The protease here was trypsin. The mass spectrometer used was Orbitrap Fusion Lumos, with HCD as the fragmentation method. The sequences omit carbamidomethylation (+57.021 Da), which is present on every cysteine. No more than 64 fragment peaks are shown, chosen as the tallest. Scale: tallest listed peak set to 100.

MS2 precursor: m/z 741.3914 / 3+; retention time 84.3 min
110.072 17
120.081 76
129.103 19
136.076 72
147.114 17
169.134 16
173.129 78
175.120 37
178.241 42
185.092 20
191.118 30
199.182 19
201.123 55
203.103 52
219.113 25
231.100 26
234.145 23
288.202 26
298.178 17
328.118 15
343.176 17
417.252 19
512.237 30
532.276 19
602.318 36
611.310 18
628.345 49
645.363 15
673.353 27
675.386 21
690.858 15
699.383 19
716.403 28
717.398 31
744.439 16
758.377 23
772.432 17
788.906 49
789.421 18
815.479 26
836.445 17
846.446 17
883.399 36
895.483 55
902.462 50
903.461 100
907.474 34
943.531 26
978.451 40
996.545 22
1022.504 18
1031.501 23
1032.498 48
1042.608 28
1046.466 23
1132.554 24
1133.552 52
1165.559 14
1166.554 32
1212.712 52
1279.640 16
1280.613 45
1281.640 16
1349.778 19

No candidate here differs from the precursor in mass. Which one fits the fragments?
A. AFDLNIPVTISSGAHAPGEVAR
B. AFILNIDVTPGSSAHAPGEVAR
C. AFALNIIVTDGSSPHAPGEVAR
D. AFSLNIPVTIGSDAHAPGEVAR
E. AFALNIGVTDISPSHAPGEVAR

Answer: D, AFSLNIPVTIGSDAHAPGEVAR. Matched b and y fragment ions: 7 for A, 7 for B, 6 for C, 14 for D and 6 for E.

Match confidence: 99%
Annotation:
120.081,Imm-F
902.462,y18²⁺
628.345,y6
788.906,y16²⁺
175.120,y1
907.474,y9
1166.554,y12
191.118,a2
943.531,b9
219.113,b2
699.383,y7
1022.504,y10
611.310,y6-NH3
836.445,y8
846.446,b17²⁺
110.072,Imm-H
298.178,int PVT
1279.640,y13
690.858,y14²⁺
Probable second peptide in the scan: TETTPDDIHGIVQAQGVLTAR (3+, m/z 741.39): b2 231.100, y7 744.439, y8 815.479, y10 1042.608, y12 1212.712, y13 1349.778